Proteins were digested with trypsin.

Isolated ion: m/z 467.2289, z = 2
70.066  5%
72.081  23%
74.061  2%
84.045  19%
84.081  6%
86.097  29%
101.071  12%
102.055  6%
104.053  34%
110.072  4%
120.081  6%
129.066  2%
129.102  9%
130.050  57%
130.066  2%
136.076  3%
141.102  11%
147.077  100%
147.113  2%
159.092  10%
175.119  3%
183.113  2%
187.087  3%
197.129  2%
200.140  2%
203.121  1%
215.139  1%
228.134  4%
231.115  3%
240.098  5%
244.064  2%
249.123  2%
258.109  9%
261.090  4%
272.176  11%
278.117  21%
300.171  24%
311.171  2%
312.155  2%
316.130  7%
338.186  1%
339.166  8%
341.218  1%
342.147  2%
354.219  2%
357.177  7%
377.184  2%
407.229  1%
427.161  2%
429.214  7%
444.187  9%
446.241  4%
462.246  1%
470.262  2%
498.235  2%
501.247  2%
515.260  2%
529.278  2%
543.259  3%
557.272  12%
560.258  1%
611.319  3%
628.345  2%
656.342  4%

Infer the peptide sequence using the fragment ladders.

The precursor m/z of 467.2289 at charge 2+ translates to a neutral mass of 932.443 Da.

y ions in order from the C-terminus, measured from water plus a proton (19.018):
y1 147.077: +128.059 = Q
y2 278.117: +131.040 = M
y3 377.184: +99.067 = V
The last y ion falls 556.27 short of MH+, which corresponds to a gap, not read here

b ladder, read from the N-terminal end, beginning with a proton (1.007):
b2 300.171: +299.164 = possibly L/I + W
b3 429.214: +129.043 = E
b4 557.272: +128.058 = Q
b5 656.342: +99.070 = V
What is left from the last b ion to MH+ less water: 259.10 = possibly C(+57.02) + V, or M + Q

These singly charged ions give only part of the sequence: [gap 299.164]EQVMQ.

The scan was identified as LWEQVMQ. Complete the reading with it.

- LW: calculated 299.163, observed 299.164
Peptide mass: 932.443 Da (calculated).

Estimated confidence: fairly high, 90%
Explained peaks: [(147.077, "y1"), (278.117, "y2"), (377.184, "y3"), (300.171, "b2"), (429.214, "b3"), (557.272, "b4"), (656.342, "b5"), (129.066, "y1-H2O"), (130.050, "y1-NH3"), (261.090, "y2-NH3"), (272.176, "a2"), (529.278, "a4"), (628.345, "a5"), (200.140, "QV-CO internal"), (203.121, "VM-CO internal"), (228.134, "QV internal"), (231.115, "VM internal"), (240.098, "EQ-H2O internal"), (258.109, "EQ internal"), (316.130, "WE internal"), (339.166, "EQV-H2O internal"), (357.177, "EQV internal"), (444.187, "WEQ internal"), (543.259, "WEQV internal"), (72.081, "immonium V"), (84.045, "immonium E-H2O"), (86.097, "immonium L/I"), (101.071, "immonium Q"), (102.055, "immonium E"), (104.053, "immonium M"), (159.092, "immonium W")]